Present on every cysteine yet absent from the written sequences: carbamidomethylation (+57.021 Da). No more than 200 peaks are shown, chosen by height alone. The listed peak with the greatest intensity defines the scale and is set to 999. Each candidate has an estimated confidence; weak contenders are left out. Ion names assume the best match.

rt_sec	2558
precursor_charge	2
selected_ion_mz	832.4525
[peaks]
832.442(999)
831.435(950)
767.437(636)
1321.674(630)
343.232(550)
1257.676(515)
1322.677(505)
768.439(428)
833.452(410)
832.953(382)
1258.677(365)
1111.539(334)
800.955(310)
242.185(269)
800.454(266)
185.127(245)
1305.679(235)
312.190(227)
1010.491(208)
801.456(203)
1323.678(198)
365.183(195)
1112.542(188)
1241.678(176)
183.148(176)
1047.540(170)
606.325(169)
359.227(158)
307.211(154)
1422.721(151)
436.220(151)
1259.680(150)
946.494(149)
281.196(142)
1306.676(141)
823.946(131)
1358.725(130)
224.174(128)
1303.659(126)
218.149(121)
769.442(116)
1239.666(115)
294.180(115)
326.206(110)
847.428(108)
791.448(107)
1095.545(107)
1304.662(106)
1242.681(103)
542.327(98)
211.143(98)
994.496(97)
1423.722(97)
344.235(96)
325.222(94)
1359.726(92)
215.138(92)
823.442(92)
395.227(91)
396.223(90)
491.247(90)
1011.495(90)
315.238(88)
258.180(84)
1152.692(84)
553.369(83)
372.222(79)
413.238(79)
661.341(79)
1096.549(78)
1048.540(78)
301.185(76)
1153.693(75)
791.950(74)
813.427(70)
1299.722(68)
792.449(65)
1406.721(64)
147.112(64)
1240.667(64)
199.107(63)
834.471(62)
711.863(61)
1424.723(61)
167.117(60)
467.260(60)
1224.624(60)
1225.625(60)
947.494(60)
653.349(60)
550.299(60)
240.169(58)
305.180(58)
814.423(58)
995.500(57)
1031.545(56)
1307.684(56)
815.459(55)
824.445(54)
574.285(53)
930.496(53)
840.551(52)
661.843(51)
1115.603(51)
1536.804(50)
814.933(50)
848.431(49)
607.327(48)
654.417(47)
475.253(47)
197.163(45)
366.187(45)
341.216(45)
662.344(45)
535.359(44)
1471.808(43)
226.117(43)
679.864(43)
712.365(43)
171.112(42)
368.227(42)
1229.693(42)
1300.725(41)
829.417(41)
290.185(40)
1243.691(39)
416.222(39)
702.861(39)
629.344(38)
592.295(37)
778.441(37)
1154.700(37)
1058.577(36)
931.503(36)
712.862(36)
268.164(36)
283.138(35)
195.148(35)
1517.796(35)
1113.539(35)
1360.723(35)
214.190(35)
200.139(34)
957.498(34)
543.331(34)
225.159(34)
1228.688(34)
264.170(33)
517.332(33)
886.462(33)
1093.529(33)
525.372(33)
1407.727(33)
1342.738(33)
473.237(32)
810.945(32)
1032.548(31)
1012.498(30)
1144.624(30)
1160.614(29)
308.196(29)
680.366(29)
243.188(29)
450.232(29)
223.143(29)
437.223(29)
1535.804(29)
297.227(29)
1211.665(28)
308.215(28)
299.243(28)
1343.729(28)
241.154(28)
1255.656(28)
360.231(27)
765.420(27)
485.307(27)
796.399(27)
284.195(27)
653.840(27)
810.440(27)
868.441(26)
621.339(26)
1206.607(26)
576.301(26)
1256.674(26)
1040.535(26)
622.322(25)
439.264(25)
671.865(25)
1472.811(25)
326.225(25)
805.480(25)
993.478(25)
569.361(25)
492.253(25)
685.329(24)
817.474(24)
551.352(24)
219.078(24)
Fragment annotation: 147.112 y1, 218.149 y2, 365.183 y3, 436.220 y4, 606.325 y6, 847.428 y8, 1010.491 y9, 1111.539 y10, 1224.624 y11, 1321.674 y12, 661.341 y12(2+), 1422.721 y13, 711.863 y13(2+), 1535.804 y14, 242.185 b2, 343.232 b3, 553.369 b5, 654.417 b6, 817.474 b7, 1058.577 b9, 1115.603 b10, 1228.688 b11, 1299.722 b12, 1517.796 b14, 200.139 y2-H2O, 301.185 y3-CH4SO, 372.222 y4-CH4SO, 485.307 y5-CH4SO, 542.327 y6-CH4SO, 946.494 y9-CH4SO, 1047.540 y10-CH4SO, 1093.529 y10-H2O, 1206.607 y11-H2O, 1257.676 y12-CH4SO, 1303.659 y12-H2O, 629.344 y12-CH4SO(2+), 1358.725 y13-CH4SO, 679.864 y13-CH4SO(2+), 702.861 y13-H2O(2+), 1471.808 y14-CH4SO, 224.174 b2-H2O, 225.159 b2-NH3, 325.222 b3-H2O, 326.206 b3-NH3, 535.359 b5-H2O, 800.454 b7-NH3, 1211.665 b11-NH3, 214.190 a2, 315.238 a3, 525.372 a5, 823.442 prec-H2O(2+), 823.946 prec-NH3(2+), 171.112 internal GL, 183.148 internal PI-CO, 185.127 internal LA, 199.107 internal TP, 211.143 internal PI, 215.138 internal LT, 219.078 internal AM[Oxidation], 294.180 internal LTP-H2O, 312.190 internal LTP, 413.238 internal TPIT, 475.253 internal PITY, 491.247 internal ITYP[Oxidation], 243.188 b2 iso1, 326.225 b3-H2O iso1, 344.235 b3 iso1, 366.187 y3 iso1, 437.223 y4 iso1, 492.253 internal ITYP[Oxidation] iso1, 543.331 y6-CH4SO iso1, 607.327 y6 iso1, 661.843 y12(2+) iso1, 662.344 y12(2+) iso2, 680.366 y13-CH4SO(2+) iso1, 712.365 y13(2+) iso1, 712.862 y13(2+) iso2, 801.456 b7-NH3 iso1, 824.445 prec-NH3(2+) iso1, 848.431 y8 iso1, 947.494 y9-CH4SO iso1, 1011.495 y9 iso1, 1012.498 y9 iso2, 1048.540 y10-CH4SO iso1, 1112.542 y10 iso1, 1113.539 y10 iso2, 1225.625 y11 iso1, 1229.693 b11 iso1, 1258.677 y12-CH4SO iso1, 1259.680 y12-CH4SO iso2, 1300.725 b12 iso1, 1304.662 y12-H2O iso1, 1322.677 y12 iso1, 1323.678 y12 iso2, 1359.726 y13-CH4SO iso1, 1360.723 y13-CH4SO iso2, 1423.722 y13 iso1, 1424.723 y13 iso2, 1472.811 y14-CH4SO iso1, 1536.804 y14 iso1
Rank 1: KLTPITYP[Oxidation]QGLAM[Oxidation]AK (70%)

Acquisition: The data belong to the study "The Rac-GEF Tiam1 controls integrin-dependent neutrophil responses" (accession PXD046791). This sample is of Mus musculus origin. The study asks how the Rac-GEF Tiam1 controls neutrophil adhesion, migration and effector responses. Proteins binding nucleotide-free GST-Rac1-G15A were pulled down from fMLP-stimulated wild type and Tiam1 knockout mouse neutrophils and identified by mass spectrometry. The sample: material: neutrophils; treatment: fMLP; bait GST-Rac1-G15A; extract: GST-Rac1-G15A pull-down, high-pH reversed-phase fractions. Protease used: trypsin. Acquisition: HCD on Orbitrap Fusion Lumos.